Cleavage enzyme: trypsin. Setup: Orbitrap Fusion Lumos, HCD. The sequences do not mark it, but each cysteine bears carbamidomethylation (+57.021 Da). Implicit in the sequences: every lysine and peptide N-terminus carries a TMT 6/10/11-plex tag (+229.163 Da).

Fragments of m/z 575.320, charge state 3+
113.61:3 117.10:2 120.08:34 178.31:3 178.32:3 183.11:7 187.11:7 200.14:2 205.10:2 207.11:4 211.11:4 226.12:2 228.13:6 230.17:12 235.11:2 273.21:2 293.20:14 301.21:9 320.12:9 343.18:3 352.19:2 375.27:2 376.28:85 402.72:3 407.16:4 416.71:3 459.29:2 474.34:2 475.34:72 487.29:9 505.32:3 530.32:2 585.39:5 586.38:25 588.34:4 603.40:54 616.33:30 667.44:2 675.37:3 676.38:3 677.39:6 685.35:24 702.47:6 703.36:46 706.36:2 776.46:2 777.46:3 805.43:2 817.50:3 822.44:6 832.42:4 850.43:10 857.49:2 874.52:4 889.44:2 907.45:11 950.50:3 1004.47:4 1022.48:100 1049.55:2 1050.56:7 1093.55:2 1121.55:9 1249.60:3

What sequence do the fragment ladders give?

The neutral mass of the precursor (m/z 575.320, 3+) is 1722.938 Da.

The y ladder begins at 19.018 (water plus a proton) and is read from the C-terminus:
y1 376.28: +357.26 = K(+229.16)
y2 475.34: +99.06 = V
y3 603.40: +128.06 = Q
y4 702.47: +99.07 = V
y5 817.50: +115.03 = D
y6 874.52: +57.02 = G
From the final y ion to the full peptide (MH+): 849.43 = residues not identified by this step

b series, read from the N-terminus, starting from a proton (1.007):
b1 301.21: +300.20 = A with the terminal +229.16
b2 487.29: +186.08 = W
b3 616.33: +129.04 = E
b4 703.36: +87.03 = S
b5 850.43: +147.07 = F
b6 907.45: +57.02 = G
b7 1022.48: +115.03 = D
b8 1121.55: +99.07 = V
b9 1249.60: +128.05 = Q
Last b ion to whole peptide (MH+, less water): 456.33 = a gap that could be K(+229.16) + V

The spectrum is assigned to AWESFGDVQVK, calculated mass 1722.935 Da.

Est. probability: 99%
Marked peaks: 120.08 is imm(F) | 200.14 is internal-VQ-CO | 205.10 is internal-FG | 207.11 is internal-SF-CO | 228.13 is internal-VQ | 230.17 is tag ion | 235.11 is internal-SF | 273.21 is a1+ | 301.21 is b1+ | 320.12 is internal-FGD | 376.28 is y1+ | 407.16 is internal-SFGD | 459.29 is a2+ | 475.34 is y2+ | 487.29 is b2+ | 585.39 is y3-H2O+ | 586.38 is y3-NH3+ | 588.34 is a3+ | 603.40 is y3+ | 616.33 is b3+ | 675.37 is a4+ | 685.35 is b4-H2O+ | 702.47 is y4+ | 703.36 is b4+ | 817.50 is y5+ | 822.44 is a5+ | 832.42 is b5-H2O+ | 850.43 is b5+ | 857.49 is y6-NH3+ | 874.52 is y6+ | 889.44 is b6-H2O+ | 907.45 is b6+ | 1004.47 is b7-H2O+ | 1022.48 is b7+ | 1093.55 is a8+ | 1121.55 is b8+ | 1249.60 is b9+